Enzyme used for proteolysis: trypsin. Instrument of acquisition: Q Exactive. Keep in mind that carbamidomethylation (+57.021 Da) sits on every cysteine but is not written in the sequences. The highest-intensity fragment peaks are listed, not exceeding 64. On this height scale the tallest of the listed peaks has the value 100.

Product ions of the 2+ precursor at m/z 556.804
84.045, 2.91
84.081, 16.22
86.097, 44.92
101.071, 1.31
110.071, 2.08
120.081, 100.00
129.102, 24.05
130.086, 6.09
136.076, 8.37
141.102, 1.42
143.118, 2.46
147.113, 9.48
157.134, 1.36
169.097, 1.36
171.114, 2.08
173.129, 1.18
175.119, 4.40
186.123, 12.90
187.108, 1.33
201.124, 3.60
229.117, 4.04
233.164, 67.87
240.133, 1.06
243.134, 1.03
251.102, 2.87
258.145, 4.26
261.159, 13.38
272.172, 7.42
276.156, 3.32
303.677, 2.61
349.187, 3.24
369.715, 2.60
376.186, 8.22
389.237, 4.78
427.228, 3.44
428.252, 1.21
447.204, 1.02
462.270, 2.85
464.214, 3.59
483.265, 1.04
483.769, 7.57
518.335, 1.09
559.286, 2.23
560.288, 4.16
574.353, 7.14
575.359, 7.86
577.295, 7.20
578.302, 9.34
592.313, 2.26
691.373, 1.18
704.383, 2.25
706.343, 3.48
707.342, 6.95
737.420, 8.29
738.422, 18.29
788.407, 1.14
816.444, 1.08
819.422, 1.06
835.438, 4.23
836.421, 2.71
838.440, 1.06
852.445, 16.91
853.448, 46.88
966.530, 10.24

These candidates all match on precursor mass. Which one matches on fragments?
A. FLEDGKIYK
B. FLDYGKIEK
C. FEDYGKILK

B fits best. Matches (b and y ions) = 4 for A, 9 for B and 2 for C.

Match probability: 99%
Assignments: imm E-18 84.045, imm K-17 84.081, imm L/I 86.097, imm F 120.081, y1-18 129.102, y1-17 130.086, imm Y 136.076, y1 147.113, int GK 186.123, int LD-28 201.124, int LD 229.117, a2 233.164, int IE 243.134, y2-18 258.145, b2 261.159, y2 276.156, int YGK 349.187, b3 376.186, y3 389.237, int GKIE 428.252, int YGKI 462.270, int DYGK 464.214, y8(2+) 483.265, y5 574.353, b6-17 707.342, y6 737.420, y7 852.445